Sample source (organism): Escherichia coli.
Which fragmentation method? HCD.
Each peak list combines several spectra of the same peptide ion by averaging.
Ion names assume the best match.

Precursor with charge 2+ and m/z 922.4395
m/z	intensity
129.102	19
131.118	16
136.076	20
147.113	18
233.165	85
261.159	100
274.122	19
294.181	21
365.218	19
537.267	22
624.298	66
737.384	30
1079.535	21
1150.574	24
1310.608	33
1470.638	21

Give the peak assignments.
m/z 147.113: y1
m/z 294.181: y2
m/z 365.218: y3
m/z 537.267: y5
m/z 624.298: y6
m/z 737.384: y7
m/z 1079.535: y10
m/z 1150.574: y11
m/z 1310.608: y12
m/z 1470.638: y13
m/z 261.159: b2
m/z 129.102: y1-18
m/z 233.165: a2
m/z 274.122: int LC[+57.0215]

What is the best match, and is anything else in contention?
LFLC[+57.0215]C[+57.0215]ADNLISGN[+0.9840]AFK
Chance of being right: 0.99

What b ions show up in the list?
b2.

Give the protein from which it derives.
Peptidase B (pepB, P37095), residues 243 to 258.